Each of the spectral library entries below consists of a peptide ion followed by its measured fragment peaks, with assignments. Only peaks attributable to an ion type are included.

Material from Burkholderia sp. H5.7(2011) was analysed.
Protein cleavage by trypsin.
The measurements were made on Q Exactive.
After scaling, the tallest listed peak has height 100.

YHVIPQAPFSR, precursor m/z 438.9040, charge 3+
101.071 11% (imm(Q)) / 110.071 4% (imm(H)) / 112.087 4% (imm(R-NH3))
120.081 7% (imm(F)) / 158.092 5% (y1-NH3) / 175.119 20% (y1)
226.118 15% (int. PQ) / 235.107 9% (int. FS) / 245.126 9% (y2-NH3)
253.639 38% (y4(2+)) / 262.151 10% (y2) / 297.156 3% (int. PQA)
301.129 30% (b2) / 305.671 5% (b5(2+)) / 310.213 3% (int. VIP)
350.219 3% (int. HVI) / 400.197 58% (b3) / 409.219 32% (y3)
485.286 7% (a4) / 488.261 4% (y4-H2O) / 489.244 8% (y4-NH3)
506.271 100% (y4) / 513.281 56% (b4) / 577.309 25% (y5)
610.336 6% (b5) / 688.341 4% (y6-NH3) / 738.394 10% (b6)
Conf.: 0.99

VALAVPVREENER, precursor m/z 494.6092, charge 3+
143.118 31% (a2) / 157.134 12% (int. AL-CO) / 171.113 28% (b2)
175.119 24% (y1) / 185.129 15% (int. AL) / 197.129 3% (int. VP)
256.165 6% (int. ALA) / 284.196 7% (b3) / 418.204 4% (y3)
506.247 11% (y8-NH3(2+)) / 514.761 37% (y8(2+)) / 555.780 3% (y9-NH3(2+))
564.295 25% (y9(2+)) / 599.813 62% (y10(2+)) / 656.356 100% (y11(2+))
691.874 61% (y12(2+)) / 1011.487 11% (y8-NH3)
Conf.: 0.99